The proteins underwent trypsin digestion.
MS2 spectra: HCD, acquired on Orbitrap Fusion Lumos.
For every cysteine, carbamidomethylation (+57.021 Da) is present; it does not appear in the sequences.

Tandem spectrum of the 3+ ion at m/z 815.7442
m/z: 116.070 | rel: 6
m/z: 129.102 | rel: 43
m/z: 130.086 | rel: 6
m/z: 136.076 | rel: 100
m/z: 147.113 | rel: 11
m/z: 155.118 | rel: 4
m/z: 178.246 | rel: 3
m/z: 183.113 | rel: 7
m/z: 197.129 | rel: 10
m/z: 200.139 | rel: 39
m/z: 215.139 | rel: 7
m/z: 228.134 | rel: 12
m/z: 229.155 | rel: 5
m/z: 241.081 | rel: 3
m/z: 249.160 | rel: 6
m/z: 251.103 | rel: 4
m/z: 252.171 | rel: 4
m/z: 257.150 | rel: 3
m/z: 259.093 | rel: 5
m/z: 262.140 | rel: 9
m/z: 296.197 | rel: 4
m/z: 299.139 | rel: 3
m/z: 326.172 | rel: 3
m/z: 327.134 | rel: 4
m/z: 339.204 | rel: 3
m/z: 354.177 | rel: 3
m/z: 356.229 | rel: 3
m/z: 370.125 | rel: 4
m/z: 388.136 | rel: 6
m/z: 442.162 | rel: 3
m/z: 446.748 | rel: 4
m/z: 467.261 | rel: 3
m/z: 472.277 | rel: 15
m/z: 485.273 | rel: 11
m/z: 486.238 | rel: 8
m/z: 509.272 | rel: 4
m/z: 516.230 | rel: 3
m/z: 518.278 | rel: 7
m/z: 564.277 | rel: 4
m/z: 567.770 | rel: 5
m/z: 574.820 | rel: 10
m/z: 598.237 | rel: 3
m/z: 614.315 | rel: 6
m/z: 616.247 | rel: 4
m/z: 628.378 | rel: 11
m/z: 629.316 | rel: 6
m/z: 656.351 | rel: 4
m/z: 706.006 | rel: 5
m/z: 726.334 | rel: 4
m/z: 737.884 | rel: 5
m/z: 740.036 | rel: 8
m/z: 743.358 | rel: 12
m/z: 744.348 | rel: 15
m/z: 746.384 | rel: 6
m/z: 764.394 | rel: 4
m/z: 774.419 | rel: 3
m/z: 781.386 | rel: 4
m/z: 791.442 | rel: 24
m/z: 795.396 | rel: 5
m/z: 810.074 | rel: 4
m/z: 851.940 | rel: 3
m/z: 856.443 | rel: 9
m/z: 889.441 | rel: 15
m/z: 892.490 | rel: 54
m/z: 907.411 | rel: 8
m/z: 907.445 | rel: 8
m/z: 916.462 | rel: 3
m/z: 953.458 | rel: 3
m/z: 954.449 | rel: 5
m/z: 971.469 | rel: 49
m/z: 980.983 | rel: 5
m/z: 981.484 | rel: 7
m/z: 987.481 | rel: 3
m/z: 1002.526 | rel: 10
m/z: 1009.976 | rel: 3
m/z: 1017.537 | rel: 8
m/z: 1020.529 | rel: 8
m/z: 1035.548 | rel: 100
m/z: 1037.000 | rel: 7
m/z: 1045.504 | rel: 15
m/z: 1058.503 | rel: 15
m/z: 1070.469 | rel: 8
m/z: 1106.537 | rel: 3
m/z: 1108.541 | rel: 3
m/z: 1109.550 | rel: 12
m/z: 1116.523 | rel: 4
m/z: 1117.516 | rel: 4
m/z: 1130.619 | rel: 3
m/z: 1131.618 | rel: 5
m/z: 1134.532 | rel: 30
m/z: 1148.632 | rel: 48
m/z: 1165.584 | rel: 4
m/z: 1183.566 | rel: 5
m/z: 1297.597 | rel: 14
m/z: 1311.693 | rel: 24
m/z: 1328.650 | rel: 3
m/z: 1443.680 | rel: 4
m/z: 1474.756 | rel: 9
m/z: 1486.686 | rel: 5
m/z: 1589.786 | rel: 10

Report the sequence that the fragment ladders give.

Precursor record: m/z 815.7442 | charge 3+ | neutral mass 2444.211 Da.

The y-ion series, read from the C-terminus, with a start of 19.018 (water plus a proton):
y1 147.113: +128.095 = K
y2 262.140: +115.027 = D
y4 472.277: +210.137 = a gap (could be L/I + P, in either order)
y5 628.378: +156.101 = R
y6 791.442: +163.064 = Y
y7 892.490: +101.048 = T
y8 1035.548: +143.058 = E(+14.02)
y9 1148.632: +113.084 = L/I
y10 1311.693: +163.061 = Y
y11 1474.756: +163.063 = Y
y12 1589.786: +115.030 = D
From: last y ion; to: whole peptide (MH+); difference: 855.43 = a stretch that the mass alone does not identify

b ladder from the N-terminus, baseline proton = 1.007:
b2 228.134: +227.127 = a gap (could be A + R, or L/I + N, or Q + V, in either order)
b3 356.229: +128.095 = K
b4 485.273: +129.044 = E
b5 614.315: +129.042 = E
b6 743.358: +129.043 = E
b7 856.443: +113.085 = L/I
b8 971.469: +115.026 = D
b9 1134.532: +163.063 = Y
b10 1297.597: +163.065 = Y

These steps get as far as [gap 227.127]KEEELDYYLE(me)TYR[gap 210.137]DK, leaving the gaps open. I and L are not distinguished.

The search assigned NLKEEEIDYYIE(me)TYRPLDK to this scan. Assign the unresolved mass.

NL weighs 227.127, for the gap of 227.127.
PL weighs 210.137, for the gap of 210.137.
The whole peptide comes to 2444.211 Da, against 2444.211 measured.

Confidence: probable
Annotation: y1-H2O at 129.102 | y1-NH3 at 130.086 | Y immonium at 136.076 | y1 at 147.113 | a2 at 200.139 | b2 at 228.134 | internal IE(me)-CO at 229.155 | internal EE-H2O at 241.081 | internal IE(me) at 257.150 | internal EE at 259.093 | y2 at 262.140 | internal YY-CO at 299.139 | internal PLD at 326.172 | internal YY at 327.134 | b3-NH3 at 339.204 | b3 at 356.229 | internal EEE-H2O at 370.125 | internal EEE at 388.136 | internal DYY at 442.162 | y7++ at 446.748 | b4-H2O at 467.261 | y4 at 472.277 | b4 at 485.273 | b8++ at 486.238 | y8-H2O++ at 509.272 | internal KEEE at 516.230 | y8++ at 518.278 | internal E(me)TYR at 564.277 | b9++ at 567.770 | y9++ at 574.820 | b5 at 614.315 | y5 at 628.378 | y10++ at 656.351 | b6-NH3 at 726.334 | y11++ at 737.884 | y17+++ at 740.036 | b6 at 743.358 | y6-NH3 at 774.419 | y6 at 791.442 | y12++ at 795.396 | precursor-NH3+++ at 810.074 | y13++ at 851.940 | b7 at 856.443 | y7 at 892.490 | y14++ at 916.462 | b8-H2O at 953.458 | b8-NH3 at 954.449 | b8 at 971.469 | y15++ at 980.983 | y15++ isotope at 981.484 | b15++ at 987.481 | y8-H2O at 1017.537 | y8 at 1035.548 | y16++ at 1045.504 | a9 at 1106.537 | y17++ at 1109.550 | b9-H2O at 1116.523 | b9-NH3 at 1117.516 | y9-H2O at 1130.619 | b9 at 1134.532 | y9 at 1148.632 | b10 at 1297.597 | y10 at 1311.693 | y11 at 1474.756 | y12 at 1589.786